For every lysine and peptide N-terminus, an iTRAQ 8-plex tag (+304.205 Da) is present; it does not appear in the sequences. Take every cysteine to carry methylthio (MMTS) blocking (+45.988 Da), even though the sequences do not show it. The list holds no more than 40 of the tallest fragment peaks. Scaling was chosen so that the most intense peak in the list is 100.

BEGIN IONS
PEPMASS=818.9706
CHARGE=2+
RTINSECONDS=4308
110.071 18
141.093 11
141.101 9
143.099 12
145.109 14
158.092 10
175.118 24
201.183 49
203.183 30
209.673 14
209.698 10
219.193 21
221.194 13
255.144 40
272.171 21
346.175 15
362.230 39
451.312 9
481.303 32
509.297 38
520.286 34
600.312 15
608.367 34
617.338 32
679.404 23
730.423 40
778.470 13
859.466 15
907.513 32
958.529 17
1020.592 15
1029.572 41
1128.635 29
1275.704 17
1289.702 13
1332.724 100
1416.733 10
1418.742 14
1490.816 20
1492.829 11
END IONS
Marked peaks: 158.092 y1-17, 175.118 y1, 255.144 y2-17, 272.171 y2, 346.175 internal PFT, 362.230 b1, 481.303 a2, 509.297 b2, 520.286 y4, 600.312 y5-17, 608.367 b3, 617.338 y5, 679.404 b4, 730.423 y6, 778.470 b5, 859.466 y7, 907.513 b6, 958.529 y8, 1020.592 b7, 1029.572 y9, 1128.635 y10, 1275.704 y11
Likeliest peptide: GFVAVEIPFTPR (high, 99%)
Error: -1.5 ppm; Cleavages seen: 10 of 11; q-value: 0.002; Neutral mass: 1635.927 Da; Order not fixed by the main ion series: F9-T10

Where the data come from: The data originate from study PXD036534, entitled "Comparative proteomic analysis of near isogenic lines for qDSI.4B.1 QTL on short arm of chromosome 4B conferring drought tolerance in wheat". Sample species: Triticum aestivum. The sample: strain: near-isogenic line pair qDSI.4B.1-8; material: flag leaf; time: 7 days after anthesis; fraction: 8. Peptides were produced with trypsin as the protease. What were the spectra measured on? Q Exactive HF.